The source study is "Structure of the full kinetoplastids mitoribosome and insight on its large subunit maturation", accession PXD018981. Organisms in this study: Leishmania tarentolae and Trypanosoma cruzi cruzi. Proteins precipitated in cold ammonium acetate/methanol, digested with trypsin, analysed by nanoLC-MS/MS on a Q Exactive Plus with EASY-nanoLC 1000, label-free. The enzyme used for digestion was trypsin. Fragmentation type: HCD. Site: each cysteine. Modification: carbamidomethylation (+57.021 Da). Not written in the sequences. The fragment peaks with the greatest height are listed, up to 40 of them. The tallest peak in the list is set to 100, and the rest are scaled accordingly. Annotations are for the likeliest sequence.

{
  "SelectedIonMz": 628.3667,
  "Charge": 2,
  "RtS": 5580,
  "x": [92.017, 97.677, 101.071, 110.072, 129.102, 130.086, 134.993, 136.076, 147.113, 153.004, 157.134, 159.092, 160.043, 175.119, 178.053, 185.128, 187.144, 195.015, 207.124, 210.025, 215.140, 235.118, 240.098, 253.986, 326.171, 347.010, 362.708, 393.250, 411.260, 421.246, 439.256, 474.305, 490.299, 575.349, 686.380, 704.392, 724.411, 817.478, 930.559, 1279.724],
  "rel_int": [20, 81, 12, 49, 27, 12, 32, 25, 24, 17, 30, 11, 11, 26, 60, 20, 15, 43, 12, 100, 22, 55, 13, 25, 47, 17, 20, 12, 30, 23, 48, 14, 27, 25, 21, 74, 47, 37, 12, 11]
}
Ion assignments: 101.071: imm Q | 129.102: y1-H2O | 130.086: y1-NH3 | 147.113: y1 | 326.171: b3 | 411.260: a4 | 421.246: b4-H2O | 439.256: b4 | 474.305: y5 | 575.349: y6 | 686.380: y7-H2O | 704.392: y7 | 817.478: y8 | 930.559: y9
Plausible peptides:
  (-17.03)-QLTLIETGKAAK (confident, 99%)
Modifications: cyclisation to pyroglutamate on the N-terminus | Molecular formula: C56H98N14O18 | Precursor error: +0.4 ppm | Bond coverage: 6 of 11 | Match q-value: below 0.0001 | Protein's organism: Leishmania tarentolae